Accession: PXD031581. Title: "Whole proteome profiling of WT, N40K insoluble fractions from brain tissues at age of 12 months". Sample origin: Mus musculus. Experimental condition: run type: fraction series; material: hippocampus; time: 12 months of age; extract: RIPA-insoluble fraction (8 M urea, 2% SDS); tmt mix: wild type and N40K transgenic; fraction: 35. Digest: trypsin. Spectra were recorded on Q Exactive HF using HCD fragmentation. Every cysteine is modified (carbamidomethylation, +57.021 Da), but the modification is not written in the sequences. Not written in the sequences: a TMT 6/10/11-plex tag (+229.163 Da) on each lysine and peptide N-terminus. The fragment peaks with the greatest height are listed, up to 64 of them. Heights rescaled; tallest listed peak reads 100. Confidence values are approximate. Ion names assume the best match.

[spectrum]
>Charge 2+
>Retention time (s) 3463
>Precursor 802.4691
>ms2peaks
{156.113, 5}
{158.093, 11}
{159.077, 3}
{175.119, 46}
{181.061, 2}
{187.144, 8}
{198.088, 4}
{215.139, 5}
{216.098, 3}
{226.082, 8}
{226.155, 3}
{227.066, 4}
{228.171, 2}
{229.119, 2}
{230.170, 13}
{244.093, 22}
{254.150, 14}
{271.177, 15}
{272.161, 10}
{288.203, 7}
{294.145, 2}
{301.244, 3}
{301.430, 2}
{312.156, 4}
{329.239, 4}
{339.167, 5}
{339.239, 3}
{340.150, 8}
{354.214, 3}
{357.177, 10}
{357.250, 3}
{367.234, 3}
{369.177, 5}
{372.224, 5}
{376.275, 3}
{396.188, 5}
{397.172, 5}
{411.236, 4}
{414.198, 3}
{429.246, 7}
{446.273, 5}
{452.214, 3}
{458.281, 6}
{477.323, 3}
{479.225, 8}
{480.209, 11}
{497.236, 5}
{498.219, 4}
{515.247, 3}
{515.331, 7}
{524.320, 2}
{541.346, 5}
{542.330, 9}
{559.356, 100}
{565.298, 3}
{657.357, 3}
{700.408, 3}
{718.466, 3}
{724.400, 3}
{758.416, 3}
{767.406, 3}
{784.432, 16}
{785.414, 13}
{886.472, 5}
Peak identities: 376.275: y1, 477.323: y2, 718.466: y4, 329.239: b1, 458.281: b2, 700.408: b4, 886.472: b6, 301.244: a1, 230.170: intact tag
Matches:
1. VELEADLQTK 0.90
Chemical formula: C65[13C]8H124N14[15N]2O23; Explained intensity: 8%; Bond coverage: 6 of 9; Observed mass: 1602.924 Da